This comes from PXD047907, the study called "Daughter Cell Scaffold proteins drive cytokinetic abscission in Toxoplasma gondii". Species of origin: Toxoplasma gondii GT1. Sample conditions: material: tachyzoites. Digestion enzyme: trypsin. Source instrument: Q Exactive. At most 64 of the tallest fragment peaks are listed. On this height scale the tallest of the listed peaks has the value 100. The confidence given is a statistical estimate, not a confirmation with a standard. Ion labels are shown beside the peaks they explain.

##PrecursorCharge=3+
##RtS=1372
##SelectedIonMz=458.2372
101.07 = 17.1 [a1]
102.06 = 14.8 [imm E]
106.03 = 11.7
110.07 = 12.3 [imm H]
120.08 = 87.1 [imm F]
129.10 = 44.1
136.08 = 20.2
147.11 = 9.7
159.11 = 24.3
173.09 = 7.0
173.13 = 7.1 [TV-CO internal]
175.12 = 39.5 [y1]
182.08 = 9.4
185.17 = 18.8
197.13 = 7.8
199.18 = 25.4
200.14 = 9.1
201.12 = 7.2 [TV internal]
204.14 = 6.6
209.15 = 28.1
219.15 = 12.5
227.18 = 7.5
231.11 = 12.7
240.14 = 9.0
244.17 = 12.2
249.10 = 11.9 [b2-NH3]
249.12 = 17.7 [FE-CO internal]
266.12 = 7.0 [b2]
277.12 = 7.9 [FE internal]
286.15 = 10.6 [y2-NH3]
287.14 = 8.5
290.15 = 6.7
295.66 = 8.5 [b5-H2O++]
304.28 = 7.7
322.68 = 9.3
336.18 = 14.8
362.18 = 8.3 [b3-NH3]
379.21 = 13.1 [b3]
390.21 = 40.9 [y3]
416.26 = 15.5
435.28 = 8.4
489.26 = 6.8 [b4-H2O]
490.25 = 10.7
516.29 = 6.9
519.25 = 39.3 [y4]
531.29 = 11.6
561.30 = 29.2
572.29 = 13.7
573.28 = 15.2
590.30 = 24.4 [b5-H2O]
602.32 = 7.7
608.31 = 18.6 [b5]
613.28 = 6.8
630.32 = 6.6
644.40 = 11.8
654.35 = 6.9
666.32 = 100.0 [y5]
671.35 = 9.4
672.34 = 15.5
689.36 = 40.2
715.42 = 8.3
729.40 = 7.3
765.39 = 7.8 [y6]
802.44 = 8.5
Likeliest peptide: QHLQTVFESQR (very high, 99%)
Formula: C59H93N19O19 | Precursor mass error: +0.2 ppm | Share of listed intensity explained: 47% | Cleavages seen: 7 of 10 | Species: Toxoplasma gondii | Observed mass: 1371.690 Da